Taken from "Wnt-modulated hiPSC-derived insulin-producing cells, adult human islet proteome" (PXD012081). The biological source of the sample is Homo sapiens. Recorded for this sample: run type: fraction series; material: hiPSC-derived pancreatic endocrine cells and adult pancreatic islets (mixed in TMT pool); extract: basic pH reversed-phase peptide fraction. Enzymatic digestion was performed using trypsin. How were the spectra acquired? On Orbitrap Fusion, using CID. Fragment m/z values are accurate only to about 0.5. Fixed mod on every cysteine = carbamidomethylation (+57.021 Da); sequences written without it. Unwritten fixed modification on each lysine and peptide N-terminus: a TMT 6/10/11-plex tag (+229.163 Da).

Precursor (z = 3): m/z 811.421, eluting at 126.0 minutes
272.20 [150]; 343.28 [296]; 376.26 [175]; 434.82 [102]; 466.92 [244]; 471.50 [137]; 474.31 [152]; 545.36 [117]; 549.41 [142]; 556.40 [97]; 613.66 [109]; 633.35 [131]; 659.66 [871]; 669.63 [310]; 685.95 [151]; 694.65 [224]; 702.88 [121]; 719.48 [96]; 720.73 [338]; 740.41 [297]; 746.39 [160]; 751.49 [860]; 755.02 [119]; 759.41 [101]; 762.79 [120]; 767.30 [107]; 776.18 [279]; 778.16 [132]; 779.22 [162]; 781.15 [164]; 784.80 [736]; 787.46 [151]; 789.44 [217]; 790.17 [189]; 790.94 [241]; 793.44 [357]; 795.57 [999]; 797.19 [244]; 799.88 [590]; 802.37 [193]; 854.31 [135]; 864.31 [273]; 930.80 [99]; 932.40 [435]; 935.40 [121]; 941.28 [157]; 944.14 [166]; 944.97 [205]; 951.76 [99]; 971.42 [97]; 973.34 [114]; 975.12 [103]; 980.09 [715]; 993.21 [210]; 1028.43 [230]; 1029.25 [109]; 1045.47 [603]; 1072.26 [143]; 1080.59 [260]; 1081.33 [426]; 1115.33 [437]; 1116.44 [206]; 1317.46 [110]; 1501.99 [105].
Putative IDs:
1. NVLLANSSSPQVEGDFAMAPR (99%)
Mods: only the fixed ones
Theoretical neutral mass: 2431.2368 Da
Organism: Homo sapiens
Precursor neutral mass: 2431.241 Da
Identified fragments:
| m/z | ion |
|---|---|
| 272.20 | y2 |
| 343.28 | y3 |
| 474.31 | y4 |
| 545.36 | y5 |
| 864.31 | y8 |
| 993.21 | y9 |
| 1317.46 | y12 |
| 659.66 | y12++ |
| 702.88 | y13++ |
| 746.39 | y14++ |
| 556.40 | b3 |
| 740.41 | b5 |
| 854.31 | b6 |
| 1028.43 | b8 |
| 1115.33 | b9 |
| 720.73 | b12++ |
| 784.80 | b13++ |
| 980.09 | b17++ |
| 1081.33 | b19++ |
| 935.40 | b16-H2O++ |
| 790.17 | y15++ or y7-NH3 |
| 1045.47 | b18++ or y20++ |
| 1029.25 | b8 M+1 |
| 1116.44 | b9 M+1 |